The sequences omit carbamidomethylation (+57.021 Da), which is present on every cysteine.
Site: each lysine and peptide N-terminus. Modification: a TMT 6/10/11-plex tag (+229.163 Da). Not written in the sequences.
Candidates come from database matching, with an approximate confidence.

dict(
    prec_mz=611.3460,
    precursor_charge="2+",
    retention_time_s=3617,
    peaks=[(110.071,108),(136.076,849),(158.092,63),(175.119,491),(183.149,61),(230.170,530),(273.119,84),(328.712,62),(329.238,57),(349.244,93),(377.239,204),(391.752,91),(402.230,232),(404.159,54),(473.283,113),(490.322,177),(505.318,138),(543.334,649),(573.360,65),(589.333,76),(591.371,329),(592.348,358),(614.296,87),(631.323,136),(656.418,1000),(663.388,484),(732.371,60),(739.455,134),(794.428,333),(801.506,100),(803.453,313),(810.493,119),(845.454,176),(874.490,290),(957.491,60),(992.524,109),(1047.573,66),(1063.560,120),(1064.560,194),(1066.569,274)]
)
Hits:
  FLTPLMDR, 99%
Molecular formula: C53[13C]4H93N12[15N]O14S
Theoretical neutral mass: 1220.6790 Da
Intensity explained: 30%
Bond coverage: 5 of 7
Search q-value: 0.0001
From protein: Myosin-binding protein C, fast-type (Mybpc2, Q5XKE0)
Species: Mus musculus
Measured neutral mass: 1220.677 Da
Order taken from the database: P4-L5, M6-D7
Explained peaks: y1+ at 175.119, y5+ at 631.323, y6+ at 732.371, y7+ at 845.454, b1+ at 377.239, b2+ at 490.322, b3+ at 591.371, b5+ at 801.506, b7+ at 1047.573, y1-NH3+ at 158.092, y2-NH3+ at 273.119, y3-NH3+ at 404.159, y5-NH3+ at 614.296, b3-H2O+ at 573.360, a1+ at 349.244, intact tag at 230.170
Probable second peptide in the scan: VVDLM[Oxidation]AYMASKE (3+, m/z 611.00): y2+ at 505.318, b3+ at 543.334, y3+ at 592.348, b4+ at 656.418, y4+ at 663.388, y5+ at 794.428, b5+ at 803.453, b6+ at 874.490, y6+ at 957.491

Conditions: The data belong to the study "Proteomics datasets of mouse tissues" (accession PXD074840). Derived from Mus musculus. Conditions of this sample: strain: C57BL/6N; sex: male and female mixed in TMT set. Digestion was done with trypsin. Run on Orbitrap Exploris 240, fragmented with HCD.